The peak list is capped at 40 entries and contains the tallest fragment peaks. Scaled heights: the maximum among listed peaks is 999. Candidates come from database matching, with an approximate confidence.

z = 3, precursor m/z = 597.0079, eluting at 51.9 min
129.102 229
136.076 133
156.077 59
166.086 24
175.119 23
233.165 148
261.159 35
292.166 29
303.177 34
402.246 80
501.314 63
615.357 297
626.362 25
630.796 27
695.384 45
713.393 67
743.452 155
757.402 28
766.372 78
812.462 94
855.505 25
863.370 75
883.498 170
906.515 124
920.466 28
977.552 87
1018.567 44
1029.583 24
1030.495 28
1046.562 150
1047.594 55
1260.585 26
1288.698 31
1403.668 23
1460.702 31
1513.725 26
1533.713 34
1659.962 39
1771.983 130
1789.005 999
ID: ERNLLSVAYKNVVGAR
Match confidence: 0.99
Modified residues: none; Elemental formula: C78H133N25O23; Precursor error: +0.7 ppm; Matched intensity: 71%; Backbone bonds with an ion: 11 of 15; Measured neutral mass: 1788.002 Da
Marked peaks: 175.119 (y1), 303.177 (y3), 402.246 (y4), 501.314 (y5), 615.357 (y6), 743.452 (y7), 906.515 (y8), 977.552 (y9), 1659.962 (y15), 626.362 (b5), 713.393 (b6), 812.462 (b7), 883.498 (b8), 1046.562 (b9), 1288.698 (b11), 695.384 (b6-H2O), 855.505 (a8), 1018.567 (a9), 1789.005 (p), 292.166 (internal YK), 136.076 (Y immonium)

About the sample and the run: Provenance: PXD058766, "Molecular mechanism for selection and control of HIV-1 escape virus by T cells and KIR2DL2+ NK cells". Species in the dataset: Homo sapiens and Human immunodeficiency virus 1. Recorded for this sample: strain: CD4.221-C*12:02; material: B lymphoblastoid cells; treatment: HIV-1 NL4-3 PolV472A infection; genotype: virus Pol V472A mutant; time: 3 days post infection; extract: HLA class I peptides (W6/32 immunoprecipitation); fraction: odd fraction pool. No protease digestion was performed before the peptides were measured. For these measurements the instrument was Q Exactive HF.